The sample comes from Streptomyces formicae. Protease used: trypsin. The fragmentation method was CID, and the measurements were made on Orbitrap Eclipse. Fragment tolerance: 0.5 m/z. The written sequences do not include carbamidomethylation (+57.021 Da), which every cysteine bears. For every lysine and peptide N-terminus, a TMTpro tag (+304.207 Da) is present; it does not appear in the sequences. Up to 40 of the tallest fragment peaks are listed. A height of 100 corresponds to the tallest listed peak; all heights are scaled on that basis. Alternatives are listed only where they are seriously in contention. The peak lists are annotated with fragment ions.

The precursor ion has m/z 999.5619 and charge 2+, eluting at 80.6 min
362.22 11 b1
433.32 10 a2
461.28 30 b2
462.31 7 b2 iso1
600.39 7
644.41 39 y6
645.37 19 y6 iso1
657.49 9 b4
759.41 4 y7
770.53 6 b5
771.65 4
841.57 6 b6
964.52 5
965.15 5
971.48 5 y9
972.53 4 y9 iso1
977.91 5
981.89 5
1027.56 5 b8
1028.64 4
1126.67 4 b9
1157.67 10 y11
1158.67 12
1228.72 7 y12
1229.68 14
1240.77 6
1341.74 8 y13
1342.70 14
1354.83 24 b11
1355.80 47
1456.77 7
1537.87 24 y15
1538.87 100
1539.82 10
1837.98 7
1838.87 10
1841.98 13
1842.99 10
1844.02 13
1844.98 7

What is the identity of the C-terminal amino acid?
Arginine, symbol R.

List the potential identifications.
GVPVLAGEVIDTPEAAR, firm

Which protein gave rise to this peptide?
Succinate--CoA ligase [ADP-forming] subunit beta (sucC, A0A291QEH8), residues 16 to 32.